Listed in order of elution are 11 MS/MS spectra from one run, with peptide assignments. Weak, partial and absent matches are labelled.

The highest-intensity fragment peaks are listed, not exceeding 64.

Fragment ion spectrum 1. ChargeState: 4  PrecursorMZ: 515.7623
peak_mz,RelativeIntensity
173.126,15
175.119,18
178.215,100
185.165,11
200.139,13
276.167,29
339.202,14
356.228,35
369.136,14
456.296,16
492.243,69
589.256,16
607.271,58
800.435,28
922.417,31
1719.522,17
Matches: {"KINPENSK(+114.04)LSDLDSETR": 0.75, "K(+114.04)INPENSKLSDLDSETR": 0.10}
Too few site-determining ions to place the modification firmly.
Protein: Nuclear migration protein nudC (NUDC, Q9Y266); Measured neutral mass: 2059.020 Da
Fragment annotation for the first candidate: 175.119 [y1+] | 276.167 [y2+] | 339.202 [b3-NH3+] | 356.228 [b3+] | 492.243 [y4+] | 589.256 [y5-H2O+] | 607.271 [y5+] | 922.417 [y8+]

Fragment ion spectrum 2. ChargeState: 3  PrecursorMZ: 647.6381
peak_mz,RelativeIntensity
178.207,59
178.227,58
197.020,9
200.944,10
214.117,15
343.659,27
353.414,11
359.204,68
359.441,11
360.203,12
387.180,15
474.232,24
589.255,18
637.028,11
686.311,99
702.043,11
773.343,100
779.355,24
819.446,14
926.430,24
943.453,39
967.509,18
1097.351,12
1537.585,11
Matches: {"SGKYDLDFK(+114.04)SPDDPSR": 0.90}
Explained intensity: 55%; Protein: Alpha-enolase (ENO1, P06733); Measured neutral mass: 1939.892 Da
Fragment annotation: 343.659 [y6++] | 359.204 [y3+] | 474.232 [y4+] | 589.255 [y5+] | 686.311 [y6+] | 773.343 [y7+] | 779.355 [b7+] | 926.430 [b8+]

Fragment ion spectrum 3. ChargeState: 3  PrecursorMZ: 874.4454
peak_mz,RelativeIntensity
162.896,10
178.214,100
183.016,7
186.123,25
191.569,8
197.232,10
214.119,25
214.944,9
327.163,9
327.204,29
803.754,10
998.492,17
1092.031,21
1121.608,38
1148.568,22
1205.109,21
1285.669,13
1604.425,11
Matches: {"NVIIWGNHSSTQYPDVNHAK(+114.04)VK": 0.55}
Measured neutral mass: 2620.314 Da
Fragment annotation: 186.123 [a2+] | 214.119 [b2+] | 327.204 [b3+] | 998.492 [y17++] | 1121.608 [y9+]

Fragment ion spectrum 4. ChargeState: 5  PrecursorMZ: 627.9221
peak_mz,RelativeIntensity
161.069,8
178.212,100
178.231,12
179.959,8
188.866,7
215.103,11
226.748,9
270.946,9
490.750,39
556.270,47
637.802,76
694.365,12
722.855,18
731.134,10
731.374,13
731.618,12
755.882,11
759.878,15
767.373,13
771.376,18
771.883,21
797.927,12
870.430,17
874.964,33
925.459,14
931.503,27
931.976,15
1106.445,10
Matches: {"VDFSITK(+114.04)RPHTPTPGIYMGRPTYGSSR": 0.90}
Explained intensity: 55%; Protein: Transformer-2 protein homolog beta (TRA2B, P62995); Measured neutral mass: 3134.574 Da
Fragment annotation: 215.103 [b2+] | 490.750 [y9++] | 556.270 [y10++] | 637.802 [y11++] | 722.855 [y13++] | 767.373 [y7+] | 771.376 [y14++] | 771.883 [y14++ isotope] | 797.927 [b13++] | 870.430 [y16++] | 874.964 [b15++] | 931.503 [b16++]

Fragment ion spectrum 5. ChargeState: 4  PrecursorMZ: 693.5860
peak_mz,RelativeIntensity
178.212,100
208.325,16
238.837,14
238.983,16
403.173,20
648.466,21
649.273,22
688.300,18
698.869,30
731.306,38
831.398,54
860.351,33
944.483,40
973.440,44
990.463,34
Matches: {"REDSGWELK(+114.04)C(+57.02)PGAAGVLGPHTEYK": 0.90}
Explained intensity: 62%; Protein: Thiamine-triphosphatase (THTPA, Q9BU02); Measured neutral mass: 2770.315 Da
Fragment annotation: 403.173 [K(+114.04)C(+57.02) internal] | 688.300 [b10++] | 698.869 [y14++] | 731.306 [b6+] | 831.398 [y7+] | 860.351 [b7+] | 944.483 [y8+] | 973.440 [b8+] | 990.463 [b18-H2O++]

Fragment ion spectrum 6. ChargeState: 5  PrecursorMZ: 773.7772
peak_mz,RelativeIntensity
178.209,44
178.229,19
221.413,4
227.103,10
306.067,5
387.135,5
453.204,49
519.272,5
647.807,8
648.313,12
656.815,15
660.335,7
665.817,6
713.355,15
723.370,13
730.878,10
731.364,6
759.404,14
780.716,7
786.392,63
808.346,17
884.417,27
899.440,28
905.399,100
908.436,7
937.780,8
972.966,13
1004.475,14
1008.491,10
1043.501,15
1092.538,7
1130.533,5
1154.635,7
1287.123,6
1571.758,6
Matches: {"DVFHNHGIHATTIQPEFASVGSK(+114.04)SSVVPC(+57.02)ELAC(+57.02)R": 0.90}
Explained intensity: 65%; Protein: Proton-coupled zinc antiporter SLC30A1 (SLC30A1, Q9Y6M5); Measured neutral mass: 3863.850 Da
Fragment annotation: 227.103 [PE internal] | 387.135 [PC(+57.02)E internal] | 453.204 [y7++] | 519.272 [y4+] | 648.313 [y5+] | 656.815 [b12-H2O++] | 665.817 [b12++] | 713.355 [b13-H2O++] | 786.392 [b14++] | 808.346 [y6+] | 899.440 [b16++] | 905.399 [y7+] | 972.966 [b17++] | 1004.475 [y8+] | 1008.491 [b18++] | 1043.501 [b19-NH3++] | 1092.538 [b20-H2O++]

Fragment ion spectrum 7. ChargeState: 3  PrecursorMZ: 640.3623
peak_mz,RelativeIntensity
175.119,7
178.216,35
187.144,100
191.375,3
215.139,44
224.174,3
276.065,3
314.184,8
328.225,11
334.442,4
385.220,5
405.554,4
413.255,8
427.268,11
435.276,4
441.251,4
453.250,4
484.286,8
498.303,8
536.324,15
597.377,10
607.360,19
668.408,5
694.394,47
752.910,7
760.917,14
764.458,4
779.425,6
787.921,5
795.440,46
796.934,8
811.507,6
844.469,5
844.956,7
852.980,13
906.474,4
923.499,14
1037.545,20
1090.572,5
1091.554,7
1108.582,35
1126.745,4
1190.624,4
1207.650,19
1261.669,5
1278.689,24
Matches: {"TLLAK(+114.04)AVANQTSATFLR": 0.99}
Explained intensity: 82%; Protein: 26S proteasome regulatory subunit 4 (PSMC1, P62191); Measured neutral mass: 1918.065 Da
Fragment annotation: 175.119 [y1+] | 187.144 [a2+] | 215.139 [b2+] | 314.184 [AK(+114.04) internal] | 328.225 [b3+] | 385.220 [AK(+114.04)A internal] | 413.255 [K(+114.04)AV internal] | 427.268 [LAK(+114.04) internal] | 435.276 [y3+] | 453.250 [y8-H2O++] | 498.303 [LAK(+114.04)A internal] | 536.324 [y4+] | 607.360 [y5+] | 694.394 [y6+] | 760.917 [y13++] | 787.921 [y14-NH3++] | 795.440 [y7+] | 811.507 [b7+] | 844.469 [y15-NH3++] | 852.980 [y15++] | 906.474 [y8-NH3+] | 923.499 [y8+] | 1037.545 [y9+] | 1090.572 [y10-H2O+] | 1091.554 [y10-NH3+] | 1108.582 [y10+] | 1190.624 [y11-NH3+] | 1207.650 [y11+] | 1261.669 [y12-NH3+] | 1278.689 [y12+]

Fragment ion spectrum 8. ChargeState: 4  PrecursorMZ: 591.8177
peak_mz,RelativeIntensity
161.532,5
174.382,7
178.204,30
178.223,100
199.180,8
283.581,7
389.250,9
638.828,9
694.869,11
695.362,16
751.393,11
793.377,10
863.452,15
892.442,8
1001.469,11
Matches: {"YKETDLLILFKDDYFAK(+114.04)K": 0.50, "YKETDLLILFK(+114.04)DDYFAKK": 0.05}
Too few site-determining ions to place the modification firmly.
Measured neutral mass: 2363.242 Da
Fragment annotation for the first candidate: 389.250 [y2+] | 694.869 [y10++] | 751.393 [y11++] | 863.452 [b7+]

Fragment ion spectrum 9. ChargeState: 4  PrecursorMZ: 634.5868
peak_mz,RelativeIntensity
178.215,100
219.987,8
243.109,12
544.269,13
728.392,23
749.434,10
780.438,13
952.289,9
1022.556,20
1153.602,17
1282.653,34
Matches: {"AIKNDSVVAGGGAIEMELSK(+114.04)YLR": 0.60}
Measured neutral mass: 2534.318 Da
Fragment annotation: 243.109 [AGGG internal] | 728.392 [b7+] | 780.438 [y5+] | 1022.556 [y7+] | 1153.602 [y8+] | 1282.653 [y9+]

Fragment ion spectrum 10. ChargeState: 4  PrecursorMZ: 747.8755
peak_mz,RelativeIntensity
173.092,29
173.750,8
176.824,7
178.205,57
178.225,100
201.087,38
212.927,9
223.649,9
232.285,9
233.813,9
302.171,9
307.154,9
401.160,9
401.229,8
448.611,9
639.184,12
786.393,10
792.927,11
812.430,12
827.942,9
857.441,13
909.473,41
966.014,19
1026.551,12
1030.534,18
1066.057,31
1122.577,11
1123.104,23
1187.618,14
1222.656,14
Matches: {"AEGSEAAELAEIYAK(+114.04)LEEIEADKAPAR": 0.85}
Explained intensity: 35%; Protein: ATP-binding cassette sub-family F member 3 (ABCF3, Q9NUQ8); Measured neutral mass: 2987.473 Da
Fragment annotation: 173.092 [a2+] | 201.087 [b2+] | 827.942 [y14++] | 857.441 [y8+] | 909.473 [y15++] | 966.014 [y16++] | 1030.534 [y17++] | 1066.057 [y18++]

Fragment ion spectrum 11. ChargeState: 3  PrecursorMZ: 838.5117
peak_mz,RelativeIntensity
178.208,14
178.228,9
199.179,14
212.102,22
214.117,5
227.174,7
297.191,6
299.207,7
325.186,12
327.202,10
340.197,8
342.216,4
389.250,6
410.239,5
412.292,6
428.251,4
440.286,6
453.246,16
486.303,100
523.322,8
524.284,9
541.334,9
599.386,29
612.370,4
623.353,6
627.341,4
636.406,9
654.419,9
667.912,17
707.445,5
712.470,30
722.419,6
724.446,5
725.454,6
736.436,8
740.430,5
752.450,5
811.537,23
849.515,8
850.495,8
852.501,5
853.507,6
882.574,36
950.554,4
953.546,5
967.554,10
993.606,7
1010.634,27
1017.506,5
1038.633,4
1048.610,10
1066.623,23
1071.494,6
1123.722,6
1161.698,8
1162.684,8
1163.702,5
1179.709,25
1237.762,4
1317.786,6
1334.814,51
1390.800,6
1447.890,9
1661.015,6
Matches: {"LLGGVTIAQGGVLPNIQAVLLPK(+114.04)K": 0.99}
Explained intensity: 83%; Measured neutral mass: 2512.513 Da
Fragment annotation: 199.179 [a2+] | 212.102 [PN internal] | 214.117 [GGV internal] | 227.174 [b2+] | 325.186 [LPN internal] | 327.202 [LGGV internal] | 340.197 [PK(+114.04) internal] | 389.250 [y2+] | 412.292 [a5+] | 440.286 [b5+] | 453.246 [PNIQ internal] | 486.303 [y3+] | 523.322 [b6-H2O+] | 524.284 [PNIQA internal] | 541.334 [b6+] | 599.386 [y4+] | 623.353 [PNIQAV internal] | 636.406 [b7-H2O+] | 654.419 [b7+] | 667.912 [y11++] | 707.445 [b8-H2O+] | 712.470 [y5+] | 724.446 [y12++] | 725.454 [b8+] | 811.537 [y6+] | 853.507 [b9+] | 882.574 [y7+] | 967.554 [b11+] | 993.606 [y8-NH3+] | 1010.634 [y8+] | 1038.633 [a12+] | 1048.610 [b12-H2O+] | 1066.623 [b12+] | 1123.722 [y9+] | 1161.698 [b13-H2O+] | 1162.684 [b13-NH3+] | 1179.709 [b13+] | 1237.762 [y10+] | 1317.786 [y11-NH3+] | 1334.814 [y11+] | 1390.800 [b15+] | 1447.890 [y12+] | 1661.015 [y15+]

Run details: The biological material was derived from Homo sapiens. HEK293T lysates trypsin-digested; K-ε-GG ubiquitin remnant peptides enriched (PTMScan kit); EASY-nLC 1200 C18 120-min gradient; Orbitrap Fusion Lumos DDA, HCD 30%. Sample conditions: strain: HEK293T; material: cells; genotype: mysterin RING finger and ATPase mutant (H4014N/K2426A/K2775A) overexpression; extract: K-ε-GG ubiquitin remnant peptide enrichment. Proteolysis was carried out with trypsin. Run on Orbitrap Fusion Lumos, fragmented with HCD.